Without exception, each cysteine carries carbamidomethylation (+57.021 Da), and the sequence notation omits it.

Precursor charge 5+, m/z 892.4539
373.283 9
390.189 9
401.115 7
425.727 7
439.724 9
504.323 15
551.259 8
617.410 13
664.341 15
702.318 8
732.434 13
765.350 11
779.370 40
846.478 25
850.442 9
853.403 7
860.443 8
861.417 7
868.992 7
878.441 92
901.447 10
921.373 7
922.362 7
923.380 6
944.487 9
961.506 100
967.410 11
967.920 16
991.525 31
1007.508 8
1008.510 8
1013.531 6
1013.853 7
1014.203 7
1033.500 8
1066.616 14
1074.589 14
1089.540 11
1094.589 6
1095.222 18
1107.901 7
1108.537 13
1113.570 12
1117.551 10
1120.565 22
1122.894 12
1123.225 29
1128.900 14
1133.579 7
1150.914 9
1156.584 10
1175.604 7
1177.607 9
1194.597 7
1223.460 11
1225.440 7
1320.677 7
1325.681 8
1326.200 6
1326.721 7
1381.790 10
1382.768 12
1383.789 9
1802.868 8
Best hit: LGEHNIDVLEGNEQFINAAKIITHPN(-17.03)FNGNTLDNDIMLIK
Posterior probability: 0.10
Runners-up: LGEHNIDVLEGNEQFINAAKIITHPNFN(-17.03)GNTLDNDIMLIK (confidence 0.10); LGEHNIDVLEGNEQFINAAKIITHPNFNGN(-17.03)TLDNDIMLIK (confidence 0.10); something else (confidence 0.70)
Observed mass: 4457.233 Da
Annotated peaks (best match):
- 373.283: y3
- 390.189: b7++
- 439.724: b8++
- 504.323: y4
- 551.259: b5
- 617.410: y5
- 664.341: b6
- 732.434: y6
- 779.370: b7
- 846.478: y7
- 850.442: a8
- 861.417: b8-NH3
- 878.441: b8
- 901.447: y16++
- 944.487: y8-NH3
- 961.506: y8
- 991.525: b9
- 1013.531: y27+++
- 1074.589: y9
- 1095.222: b30+++
- 1113.570: y30+++
- 1120.565: b10
- 1128.900: b31+++
- 1133.579: y20++
- 1156.584: y31+++
- 1320.677: b24-NH3++
- 1325.681: y24++

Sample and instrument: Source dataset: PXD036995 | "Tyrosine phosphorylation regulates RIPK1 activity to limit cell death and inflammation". Taxonomy: Homo sapiens. Conditions of this sample: strain: HEK293T; material: cells; genotype: overexpression of Flag-tagged human RIPK1; treatment: anti-Flag pull-down of Flag-RIPK1; extract: anti-Flag immunoprecipitate, in-gel tryptic digest. Digestion: trypsin. Spectra from Orbitrap Fusion, fragmentation method HCD.